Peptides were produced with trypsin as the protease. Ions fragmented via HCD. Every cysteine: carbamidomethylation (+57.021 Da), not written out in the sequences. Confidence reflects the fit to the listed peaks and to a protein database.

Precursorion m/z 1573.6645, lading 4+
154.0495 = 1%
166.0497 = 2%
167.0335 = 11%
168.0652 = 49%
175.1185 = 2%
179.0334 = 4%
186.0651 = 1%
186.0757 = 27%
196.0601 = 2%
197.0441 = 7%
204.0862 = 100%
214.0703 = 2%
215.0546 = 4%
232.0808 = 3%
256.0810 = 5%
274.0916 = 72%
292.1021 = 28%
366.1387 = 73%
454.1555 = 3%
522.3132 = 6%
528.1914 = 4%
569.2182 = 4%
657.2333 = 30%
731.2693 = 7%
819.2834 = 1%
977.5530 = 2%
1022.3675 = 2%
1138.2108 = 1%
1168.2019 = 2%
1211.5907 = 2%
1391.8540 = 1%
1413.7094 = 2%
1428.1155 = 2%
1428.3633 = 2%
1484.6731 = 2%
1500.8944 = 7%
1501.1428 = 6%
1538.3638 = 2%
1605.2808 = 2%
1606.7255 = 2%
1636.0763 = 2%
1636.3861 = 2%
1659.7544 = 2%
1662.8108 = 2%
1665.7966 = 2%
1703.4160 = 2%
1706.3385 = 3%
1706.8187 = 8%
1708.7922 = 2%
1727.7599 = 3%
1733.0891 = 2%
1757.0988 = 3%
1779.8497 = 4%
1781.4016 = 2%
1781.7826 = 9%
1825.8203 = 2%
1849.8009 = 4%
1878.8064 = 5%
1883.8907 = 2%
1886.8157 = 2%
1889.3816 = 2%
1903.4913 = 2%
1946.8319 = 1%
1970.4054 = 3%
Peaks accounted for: nothing assigned
What it could be: unidentified
Measured neutral mass: 6290.629 Da